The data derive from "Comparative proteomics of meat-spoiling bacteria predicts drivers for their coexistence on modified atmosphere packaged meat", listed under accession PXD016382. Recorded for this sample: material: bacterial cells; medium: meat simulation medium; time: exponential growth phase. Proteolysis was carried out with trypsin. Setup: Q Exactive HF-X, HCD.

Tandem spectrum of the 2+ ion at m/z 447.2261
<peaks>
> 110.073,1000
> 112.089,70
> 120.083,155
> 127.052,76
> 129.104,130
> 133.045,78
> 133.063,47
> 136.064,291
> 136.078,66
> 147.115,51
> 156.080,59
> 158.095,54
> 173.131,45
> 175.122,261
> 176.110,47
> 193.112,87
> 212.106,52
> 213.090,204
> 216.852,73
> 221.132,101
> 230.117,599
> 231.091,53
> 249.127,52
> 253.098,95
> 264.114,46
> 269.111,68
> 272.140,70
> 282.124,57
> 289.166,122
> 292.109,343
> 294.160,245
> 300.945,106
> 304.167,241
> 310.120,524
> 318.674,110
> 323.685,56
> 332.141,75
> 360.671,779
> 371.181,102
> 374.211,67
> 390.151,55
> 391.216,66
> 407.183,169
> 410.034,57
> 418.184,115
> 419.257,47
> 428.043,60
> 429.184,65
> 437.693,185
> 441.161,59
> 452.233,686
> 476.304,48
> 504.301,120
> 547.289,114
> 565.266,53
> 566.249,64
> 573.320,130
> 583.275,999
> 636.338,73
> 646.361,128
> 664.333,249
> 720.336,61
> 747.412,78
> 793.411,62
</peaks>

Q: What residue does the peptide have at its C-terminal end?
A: N (asparagine).

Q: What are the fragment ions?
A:
133.063 y1
230.117 y2
390.151 y3
294.160 b3
391.216 b4
504.301 b5
664.333 b6
212.106 y2-H2O
213.090 y2-NH3
129.104 a2
476.304 a5
636.338 a6
371.181 int. PIC[Carbamidomethyl]
110.073 immonium H
133.045 immonium C(cam)

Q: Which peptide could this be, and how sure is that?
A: VGHPIC[Carbamidomethyl]PN
Confidence: confident
Lower-ranked matches: none close

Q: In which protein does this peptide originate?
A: UvrABC system protein A (uvrA, A0A2R7ZYT8, Carnobacterium divergens), residues 117 to 124 (not unique: other genes encoding it, 2).

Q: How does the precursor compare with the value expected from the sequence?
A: m/z calculated: 447.2185. Resulting error: +16.9 ppm.